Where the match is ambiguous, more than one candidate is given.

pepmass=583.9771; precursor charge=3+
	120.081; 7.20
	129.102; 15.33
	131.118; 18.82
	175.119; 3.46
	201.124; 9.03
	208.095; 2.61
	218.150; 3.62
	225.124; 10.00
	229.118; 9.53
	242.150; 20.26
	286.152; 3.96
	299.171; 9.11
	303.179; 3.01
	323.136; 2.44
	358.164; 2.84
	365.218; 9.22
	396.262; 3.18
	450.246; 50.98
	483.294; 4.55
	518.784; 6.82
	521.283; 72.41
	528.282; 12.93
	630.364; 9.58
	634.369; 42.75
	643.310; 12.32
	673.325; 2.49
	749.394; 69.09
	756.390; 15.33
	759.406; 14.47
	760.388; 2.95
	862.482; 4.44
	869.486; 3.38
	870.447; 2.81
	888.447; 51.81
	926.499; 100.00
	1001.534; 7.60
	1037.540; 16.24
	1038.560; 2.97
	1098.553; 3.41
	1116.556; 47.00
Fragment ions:
  120.081 immonium F
  175.119 y1
  201.124 internal-LS
  229.118 internal-LD
  242.150 b5(2+)
  286.152 y2-NH3
  303.179 y2
  358.164 internal-ELD
  396.262 b4
  450.246 y3
  483.294 b5
  521.283 y4
  630.364 b6
  634.369 y5
  749.394 y6
  759.406 b7
  862.482 y7
  870.447 b8-H2O
  888.447 b8
  1001.534 b9
  1098.553 b10-H2O
  1116.556 b10
Candidate sequences: {"KPGLSFEELDLAFQR": "99%"}
Elemental formula: C80H124N20O24
Calculated monoisotopic mass: 1748.9097 Da
Cleavages seen: 11 of 14
Protein match: Neurogenic locus Notch protein (LOC113494028, A0A7E5VI76)
Residues: 1455-1469
Species: Trichoplusia ni

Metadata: The study covers Spodoptera frugiperda and Trichoplusia ni. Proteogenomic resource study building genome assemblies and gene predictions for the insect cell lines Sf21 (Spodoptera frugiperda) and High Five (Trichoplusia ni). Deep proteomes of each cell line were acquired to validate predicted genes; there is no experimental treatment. Sample details: strain: High Five; material: cells; extract: tryptic peptides, high pH reversed-phase prefractionated; method: MaxQuant Andromeda peak list, HCD FTMS. Proteolysis: trypsin. These are deconvoluted peaks, so an ion of higher charge, the precursor included, can appear at its 1+ m/z.